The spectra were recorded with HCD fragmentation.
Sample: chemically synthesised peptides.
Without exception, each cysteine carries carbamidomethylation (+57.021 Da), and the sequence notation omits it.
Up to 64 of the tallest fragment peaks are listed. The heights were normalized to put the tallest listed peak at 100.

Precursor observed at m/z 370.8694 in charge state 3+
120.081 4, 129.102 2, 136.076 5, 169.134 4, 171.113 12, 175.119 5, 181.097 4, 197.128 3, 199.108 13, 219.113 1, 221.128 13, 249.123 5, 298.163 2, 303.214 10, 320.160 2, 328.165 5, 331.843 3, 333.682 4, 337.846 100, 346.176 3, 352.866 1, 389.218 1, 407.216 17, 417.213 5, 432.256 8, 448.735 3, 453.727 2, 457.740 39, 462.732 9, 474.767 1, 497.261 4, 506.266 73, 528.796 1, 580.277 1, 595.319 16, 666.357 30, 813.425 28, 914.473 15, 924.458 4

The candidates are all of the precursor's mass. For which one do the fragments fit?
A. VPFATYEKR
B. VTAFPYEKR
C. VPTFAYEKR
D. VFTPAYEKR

C. A count of matched b and y ions gives 9 for A, 6 for B, 13 for C and 8 for D.

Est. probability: 99%
Fragment ions: imm F at 120.081 | imm Y at 136.076 | a2 at 169.134 | internal PT-CO at 171.113 | y1 at 175.119 | internal PT-H2O at 181.097 | b2 at 197.128 | internal PT at 199.108 | internal FA at 219.113 | internal TF-CO at 221.128 | internal TF at 249.123 | y4++ at 298.163 | y2 at 303.214 | internal TFA at 320.160 | internal PTF-H2O at 328.165 | y5++ at 333.682 | y8+++ at 337.846 | internal PTF at 346.176 | y6++ at 407.216 | internal PTFA at 417.213 | y3 at 432.256 | y7-H2O++ at 448.735 | y7++ at 457.740 | y8-H2O++ at 497.261 | y8++ at 506.266 | internal PTFAY at 580.277 | y4 at 595.319 | y5 at 666.357 | y6 at 813.425 | y7 at 914.473